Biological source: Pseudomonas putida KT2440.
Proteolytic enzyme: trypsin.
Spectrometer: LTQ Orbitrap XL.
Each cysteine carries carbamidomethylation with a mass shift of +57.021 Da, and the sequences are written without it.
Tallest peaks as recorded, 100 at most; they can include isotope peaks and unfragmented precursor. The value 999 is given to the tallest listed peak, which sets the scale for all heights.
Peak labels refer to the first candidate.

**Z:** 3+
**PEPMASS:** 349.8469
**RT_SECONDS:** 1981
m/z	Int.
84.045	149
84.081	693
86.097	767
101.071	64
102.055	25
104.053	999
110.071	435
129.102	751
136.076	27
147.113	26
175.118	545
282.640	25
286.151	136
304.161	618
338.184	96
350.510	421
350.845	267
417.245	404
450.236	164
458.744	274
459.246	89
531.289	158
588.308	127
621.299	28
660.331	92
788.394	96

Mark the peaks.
{"84.045": "Imm-E-H2O", "84.081": "Imm-K-NH3", "86.097": "Imm-L/I", "101.071": "Imm-Q", "102.055": "Imm-E", "104.053": "Imm-M", "175.118": "y_1", "286.151": "y_2-H2O", "304.161": "y_2", "417.245": "y_3", "450.236": "y_7-NH3 2+", "458.744": "y_7 2+", "459.246": "y_7 2+ M+1", "531.289": "y_4", "660.331": "y_5", "788.394": "y_6"}

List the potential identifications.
{"MKQENLER": 0.99}